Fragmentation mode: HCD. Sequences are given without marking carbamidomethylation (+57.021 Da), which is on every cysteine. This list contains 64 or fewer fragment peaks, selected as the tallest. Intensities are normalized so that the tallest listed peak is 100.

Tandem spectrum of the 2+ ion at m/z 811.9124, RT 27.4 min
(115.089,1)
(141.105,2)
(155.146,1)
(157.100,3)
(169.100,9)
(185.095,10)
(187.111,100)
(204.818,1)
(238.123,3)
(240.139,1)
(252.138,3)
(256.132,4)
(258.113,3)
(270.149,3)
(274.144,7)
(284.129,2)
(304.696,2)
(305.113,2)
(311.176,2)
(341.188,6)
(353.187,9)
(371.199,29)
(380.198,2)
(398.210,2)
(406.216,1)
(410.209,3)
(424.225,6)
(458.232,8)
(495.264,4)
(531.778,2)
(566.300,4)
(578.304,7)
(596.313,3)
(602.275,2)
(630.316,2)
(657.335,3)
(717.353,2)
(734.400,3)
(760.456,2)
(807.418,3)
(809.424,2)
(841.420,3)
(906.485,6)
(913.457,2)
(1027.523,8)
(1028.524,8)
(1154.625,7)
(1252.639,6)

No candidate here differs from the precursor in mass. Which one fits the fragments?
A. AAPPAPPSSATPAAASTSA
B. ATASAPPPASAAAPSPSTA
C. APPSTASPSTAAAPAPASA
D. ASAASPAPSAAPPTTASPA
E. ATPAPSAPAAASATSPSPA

The answer is E. In terms of matched b and y ions, the counts are 1 for A, 3 for B, 2 for C, 2 for D and 12 for E.

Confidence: 99%
Labelled peaks: y2 (187.111) | y3 (274.144) | y4 (371.199) | y5 (458.232) | y7 (630.316) | y8 (717.353) | y12 (1027.523) | b3 (270.149) | b4 (341.188) | b7 (596.313) | b11 (906.485) | b15 (1252.639) | y2-H2O (169.100) | y3-H2O (256.132) | y4-H2O (353.187) | y10-H2O (841.420) | b3-H2O (252.138) | b7-H2O (578.304) | PS-CO internal (157.100) | PS internal (185.095) | APA internal (240.139) | APAA internal (311.176) | PAAAS internal (398.210) | PAPSA internal (424.225) | PSAPAA internal (495.264) | y12 M+1 (1028.524)